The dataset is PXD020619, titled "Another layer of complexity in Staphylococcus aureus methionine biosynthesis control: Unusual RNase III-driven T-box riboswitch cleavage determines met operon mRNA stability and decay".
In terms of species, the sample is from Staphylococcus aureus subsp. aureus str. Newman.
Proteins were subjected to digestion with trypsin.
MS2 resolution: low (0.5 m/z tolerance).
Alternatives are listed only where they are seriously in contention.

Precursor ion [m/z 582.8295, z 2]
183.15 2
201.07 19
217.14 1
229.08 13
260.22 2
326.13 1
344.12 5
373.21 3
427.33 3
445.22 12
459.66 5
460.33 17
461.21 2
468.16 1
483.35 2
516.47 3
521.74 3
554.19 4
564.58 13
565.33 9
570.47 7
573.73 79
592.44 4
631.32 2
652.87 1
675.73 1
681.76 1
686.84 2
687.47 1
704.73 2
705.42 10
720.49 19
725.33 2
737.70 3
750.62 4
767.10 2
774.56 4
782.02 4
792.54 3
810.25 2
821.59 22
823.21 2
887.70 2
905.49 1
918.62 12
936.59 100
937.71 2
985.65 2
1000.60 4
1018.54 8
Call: DIDTFISLLK
Conf.: very high
PTMs: none
Chemical formula: C54H89N11O17
Organism: Staphylococcus aureus
Identified fragments:
183.15 2 unassigned
201.07 19 a2
217.14 1 unassigned
229.08 13 b2
260.22 2 y2
326.13 1 unassigned
344.12 5 b3
373.21 3 y3
427.33 3 b4-H2O
445.22 12 b4
459.66 5 unassigned
460.33 17 y4
461.21 2 y4 iso1
468.16 1 unassigned
483.35 2 unassigned
516.47 3 y9-H2O 2+
521.74 3 unassigned
554.19 4 unassigned
564.58 13 unassigned
565.33 9 unassigned
570.47 7 unassigned
573.73 79 precursor-H2O 2+
592.44 4 b5
631.32 2 unassigned
652.87 1 unassigned
675.73 1 unassigned
681.76 1 unassigned
686.84 2 unassigned
687.47 1 unassigned
704.73 2 unassigned
705.42 10 b6
720.49 19 y6
725.33 2 unassigned
737.70 3 unassigned
750.62 4 unassigned
767.10 2 unassigned
774.56 4 unassigned
782.02 4 unassigned
792.54 3 b7
810.25 2 unassigned
821.59 22 y7
823.21 2 unassigned
887.70 2 unassigned
905.49 1 b8
918.62 12 y8-H2O
936.59 100 y8
937.71 2 y8 iso1
985.65 2 unassigned
1000.60 4 b9-H2O
1018.54 8 b9